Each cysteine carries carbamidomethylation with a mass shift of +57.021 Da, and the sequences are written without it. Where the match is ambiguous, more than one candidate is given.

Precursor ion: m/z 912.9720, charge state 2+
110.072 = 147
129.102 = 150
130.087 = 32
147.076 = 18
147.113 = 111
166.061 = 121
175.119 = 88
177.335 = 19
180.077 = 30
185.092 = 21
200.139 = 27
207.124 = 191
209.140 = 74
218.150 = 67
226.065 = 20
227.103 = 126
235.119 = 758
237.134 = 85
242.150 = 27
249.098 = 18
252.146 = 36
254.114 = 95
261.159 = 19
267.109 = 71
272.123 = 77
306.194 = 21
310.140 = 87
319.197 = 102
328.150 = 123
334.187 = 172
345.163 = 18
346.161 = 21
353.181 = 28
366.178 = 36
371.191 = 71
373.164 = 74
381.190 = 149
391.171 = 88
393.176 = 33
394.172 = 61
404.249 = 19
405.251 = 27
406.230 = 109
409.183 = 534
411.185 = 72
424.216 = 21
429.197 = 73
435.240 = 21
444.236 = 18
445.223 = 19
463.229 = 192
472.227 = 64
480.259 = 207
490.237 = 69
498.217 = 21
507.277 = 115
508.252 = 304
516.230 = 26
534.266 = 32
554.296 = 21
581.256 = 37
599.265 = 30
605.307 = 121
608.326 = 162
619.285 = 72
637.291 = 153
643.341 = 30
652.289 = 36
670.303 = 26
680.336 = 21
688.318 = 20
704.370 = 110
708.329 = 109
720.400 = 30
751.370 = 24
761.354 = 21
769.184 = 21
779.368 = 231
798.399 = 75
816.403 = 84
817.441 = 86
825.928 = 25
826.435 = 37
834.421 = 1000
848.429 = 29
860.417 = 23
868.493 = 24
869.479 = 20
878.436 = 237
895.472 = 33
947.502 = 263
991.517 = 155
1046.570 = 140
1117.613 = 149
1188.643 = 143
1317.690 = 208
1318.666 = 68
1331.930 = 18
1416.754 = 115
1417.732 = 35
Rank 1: SSPHVEAAVIPETTSTAK
Est. probability: 0.99
Close rivals: none close
Mods: none | Monoisotopic mass: 1823.9265 Da | Explained intensity: 83% | Cleavages seen: 15 of 17 | Protein: 3-isopropylmalate dehydratase (leu-2, Q7RZ87) | Residues: 485-502 | Taxon: Neurospora crassa | Observed mass: 1823.929 Da
Identified fragments:
110.072: immonium H
129.102: y1-H2O
130.087: y1-NH3
147.076: a2
147.113: y1
185.092: int SP
200.139: y2-H2O
207.124: int PH-CO
209.140: int HV-CO
218.150: y2
227.103: int PE
235.119: int PH
237.134: int HV
242.150: int AAV
254.114: b3-H2O
272.123: b3
310.140: int PET-H2O
319.197: y3
328.150: int PET
334.187: int PHV
366.178: int HVE
371.191: int VEAA
381.190: a4
391.171: b4-H2O
406.230: y4
409.183: b4
429.197: int PETT
463.229: int PHVE
480.259: a5
490.237: b5-H2O
507.277: y5
508.252: b5
516.230: int PETTS
534.266: int PHVEA
605.307: int PHVEAA
608.326: y6
619.285: b6-H2O
637.291: b6
680.336: a7
708.329: b7
751.370: a8
761.354: b8-H2O
779.368: b8
816.403: y8-H2O
825.928: y16^2
826.435: y16^2+i
834.421: y8
860.417: b9-H2O
878.436: b9
947.502: y9
991.517: b10
1046.570: y10
1117.613: y11
1188.643: y12
1317.690: y13
1318.666: b13
1416.754: y14

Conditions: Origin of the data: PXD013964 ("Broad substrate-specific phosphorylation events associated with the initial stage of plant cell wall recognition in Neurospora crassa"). The biological source of the sample is Neurospora crassa. Sample details: strain: FGSC 2489; genotype: wild type; medium: Vogel's salts, pre-grown on 2% sucrose; treatment: D-galacturonic acid + L-rhamnose; dose: 1 mM each; time: 2 minute. Protein digestion was performed with trypsin. MS instrument: Q Exactive.